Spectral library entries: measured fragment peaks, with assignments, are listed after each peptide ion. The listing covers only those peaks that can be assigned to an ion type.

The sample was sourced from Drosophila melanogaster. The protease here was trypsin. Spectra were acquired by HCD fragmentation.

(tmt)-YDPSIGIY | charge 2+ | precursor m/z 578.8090
136.076[31] imm. Y
182.081[11] y1+
185.092[4] PS internal
230.170[45] whole tag
365.239[11] a1+
393.234[12] b1+
508.261[100] b2+
605.314[9] b3+
664.351[20] a4+
674.335[18] b4-H2O+
692.345[38] b4+
777.434[6] a5+
805.431[6] b5+
862.453[6] b6+
Estimated confidence: 99%

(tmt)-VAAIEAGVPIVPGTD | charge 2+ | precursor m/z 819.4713
155.082[28] PG internal
159.077[10] GT internal
183.150[25] PI-CO internal
211.145[25] PI internal
217.082[10] y2-H2O+
230.170[25] whole tag
235.093[16] y2+
256.130[22] PGT internal
274.104[17] y3-H2O+
292.115[7] y3+
301.244[6] a1+
310.213[5] VPI internal
329.239[11] b1+
371.157[31] y4-H2O+
389.168[51] y4+
400.277[18] b2+
471.314[39] b3+
584.398[29] b4+
685.446[5] a5+
713.442[41] b5+
784.479[29] b6+
841.500[100] b7+
912.575[18] a8+
940.569[48] b8+
Estimated confidence: 99%

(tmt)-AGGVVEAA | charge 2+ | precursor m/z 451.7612
161.092[20] y2+
173.092[5] EA-CO internal
183.077[4] EA-H2O internal
201.087[2] EA internal
201.123[2] VE-CO internal
229.118[5] VE internal
230.170[8] whole tag
272.123[1] y3-H2O+
273.213[2] a1+
301.208[5] b1+
358.230[5] b2+
387.256[3] a3+
415.251[37] b3+
486.325[48] a4+
514.320[100] b4+
585.394[13] a5+
613.388[47] b5+
714.435[7] a6+
742.431[17] b6+
Estimated confidence: 99%